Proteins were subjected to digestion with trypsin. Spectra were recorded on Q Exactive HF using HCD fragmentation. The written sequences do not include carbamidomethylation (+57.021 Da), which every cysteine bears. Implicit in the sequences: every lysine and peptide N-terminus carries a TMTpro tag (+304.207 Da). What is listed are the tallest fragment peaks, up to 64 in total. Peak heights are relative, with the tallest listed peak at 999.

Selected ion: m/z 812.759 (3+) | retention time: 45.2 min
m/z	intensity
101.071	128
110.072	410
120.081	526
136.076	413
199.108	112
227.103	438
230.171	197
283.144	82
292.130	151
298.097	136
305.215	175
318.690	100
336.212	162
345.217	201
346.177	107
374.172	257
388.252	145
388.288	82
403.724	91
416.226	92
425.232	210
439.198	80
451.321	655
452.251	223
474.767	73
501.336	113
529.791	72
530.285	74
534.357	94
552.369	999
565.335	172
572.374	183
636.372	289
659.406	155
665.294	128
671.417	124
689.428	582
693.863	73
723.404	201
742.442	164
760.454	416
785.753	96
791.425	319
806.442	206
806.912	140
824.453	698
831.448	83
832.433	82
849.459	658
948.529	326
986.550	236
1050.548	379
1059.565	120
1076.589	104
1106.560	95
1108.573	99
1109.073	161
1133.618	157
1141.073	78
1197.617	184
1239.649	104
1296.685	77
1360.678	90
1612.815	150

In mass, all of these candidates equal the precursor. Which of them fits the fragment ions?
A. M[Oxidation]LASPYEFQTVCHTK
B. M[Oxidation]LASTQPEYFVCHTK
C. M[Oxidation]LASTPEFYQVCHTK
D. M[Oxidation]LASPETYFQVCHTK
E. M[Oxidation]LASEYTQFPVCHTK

Choice C (M[Oxidation]LASTPEFYQVCHTK).

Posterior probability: 99%
What each peak is:
451.32 y1
552.37 y2
689.43 y3
345.22 y3 2+
849.46 y4
425.23 y4 2+
948.53 y5
474.77 y5 2+
1076.59 y6
1239.65 y7
693.86 y8 2+
1612.82 y10
806.91 y10 2+
452.25 b1
565.34 b2
636.37 b3
723.40 b4
824.45 b5
1050.55 b7
1197.62 b8
1360.68 b9
534.36 y2-H2O
671.42 y3-H2O
336.21 y3-H2O 2+
831.45 y4-H2O
832.43 y4-NH3
416.23 y4-H2O 2+
1059.57 y6-NH3
529.79 y6-H2O 2+
530.29 y6-NH3 2+
501.34 b2-CH4SO
572.37 b3-CH4SO
659.41 b4-CH4SO
760.45 b5-CH4SO
806.44 b5-H2O
986.55 b7-CH4SO
1133.62 b8-CH4SO
1296.69 b9-CH4SO
791.43 parent-CH4SO 3+
199.11 internal TP
227.10 internal PE
292.13 internal YQ
298.10 internal CH
374.17 internal PEF
439.20 internal FYQ
665.29 internal PEFYQ
101.07 immonium Q
110.07 immonium H
120.08 immonium F
136.08 immonium Y
305.22 tag ion